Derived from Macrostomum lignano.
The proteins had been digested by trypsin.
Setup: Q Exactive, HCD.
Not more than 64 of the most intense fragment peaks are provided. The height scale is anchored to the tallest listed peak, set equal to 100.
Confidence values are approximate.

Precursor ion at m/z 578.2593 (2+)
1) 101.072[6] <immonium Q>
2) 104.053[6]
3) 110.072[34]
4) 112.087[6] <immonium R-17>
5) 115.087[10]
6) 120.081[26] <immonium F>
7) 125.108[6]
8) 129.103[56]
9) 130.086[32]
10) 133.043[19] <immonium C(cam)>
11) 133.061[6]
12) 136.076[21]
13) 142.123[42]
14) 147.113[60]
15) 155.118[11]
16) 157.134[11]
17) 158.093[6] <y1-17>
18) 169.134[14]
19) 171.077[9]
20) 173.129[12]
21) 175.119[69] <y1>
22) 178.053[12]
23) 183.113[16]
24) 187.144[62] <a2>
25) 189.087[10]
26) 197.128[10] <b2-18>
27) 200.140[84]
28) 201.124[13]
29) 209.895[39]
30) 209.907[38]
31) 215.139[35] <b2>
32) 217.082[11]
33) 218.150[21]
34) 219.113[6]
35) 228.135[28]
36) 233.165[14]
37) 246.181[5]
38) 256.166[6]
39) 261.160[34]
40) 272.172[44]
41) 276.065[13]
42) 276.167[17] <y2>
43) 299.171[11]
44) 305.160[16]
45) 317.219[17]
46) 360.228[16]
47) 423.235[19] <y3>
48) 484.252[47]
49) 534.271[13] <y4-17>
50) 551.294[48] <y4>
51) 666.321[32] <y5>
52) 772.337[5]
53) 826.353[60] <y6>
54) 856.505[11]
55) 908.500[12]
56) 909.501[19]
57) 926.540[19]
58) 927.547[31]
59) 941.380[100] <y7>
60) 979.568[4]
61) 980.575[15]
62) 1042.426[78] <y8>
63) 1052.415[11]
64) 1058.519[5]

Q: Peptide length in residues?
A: Length: 9 residues.

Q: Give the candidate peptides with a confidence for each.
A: ITDC(cam)DQFTR (prob. 99%)

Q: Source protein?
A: EF-hand domain-containing protein 1 (A0A1I8HKJ3), residues 179 to 187; number of other genes with the same peptide: 1.

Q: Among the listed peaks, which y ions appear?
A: y1, y2, y3, y4, y5, y6, y7 and y8.